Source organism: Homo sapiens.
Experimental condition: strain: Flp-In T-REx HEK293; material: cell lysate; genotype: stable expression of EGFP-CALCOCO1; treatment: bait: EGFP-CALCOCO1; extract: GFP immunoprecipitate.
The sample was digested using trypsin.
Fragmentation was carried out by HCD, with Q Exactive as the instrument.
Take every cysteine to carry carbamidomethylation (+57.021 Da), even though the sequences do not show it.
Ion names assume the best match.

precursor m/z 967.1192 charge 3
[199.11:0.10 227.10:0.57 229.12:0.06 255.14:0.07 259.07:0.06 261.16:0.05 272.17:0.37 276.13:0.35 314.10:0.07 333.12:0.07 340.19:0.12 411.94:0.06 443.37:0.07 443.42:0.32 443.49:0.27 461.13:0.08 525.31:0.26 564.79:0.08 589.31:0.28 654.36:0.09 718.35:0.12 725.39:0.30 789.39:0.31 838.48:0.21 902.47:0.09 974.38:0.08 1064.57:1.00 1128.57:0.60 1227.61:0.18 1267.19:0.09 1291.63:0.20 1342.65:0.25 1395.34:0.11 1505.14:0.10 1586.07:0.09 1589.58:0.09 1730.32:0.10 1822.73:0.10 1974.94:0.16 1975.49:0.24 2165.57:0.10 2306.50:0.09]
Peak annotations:
y2: 272.17
y5: 589.31
y6: 718.35
y7: 789.39
y8: 902.47
y10: 1128.57
y10++: 564.79
y11: 1291.63
y2-NH3: 255.14
y5-CH4SO: 525.31
y7-CH4SO: 725.39
y8-CH4SO: 838.48
y10-CH4SO: 1064.57
b3-H2O: 314.10
b4-H2O: 461.13
b9-H2O: 974.38
internal M[Oxidation]GQ: 333.12
internal PEI: 340.19
Candidate peptides:
1. DSEM[Oxidation]GQQSLLFQIDYPEIAEGIM[Oxidation]PR - 90%
Calculated monoisotopic mass: 2898.3416 Da
Precursor error: -2.0 ppm
Share of listed intensity explained: 54%
Cleavages seen: 7 of 24
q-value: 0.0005
Protein match: Splicing factor 3A subunit 2 (SF3A2, Q15428)
Protein positions: 124-148
Protein's organism: Homo sapiens
Observed mass: 2898.336 Da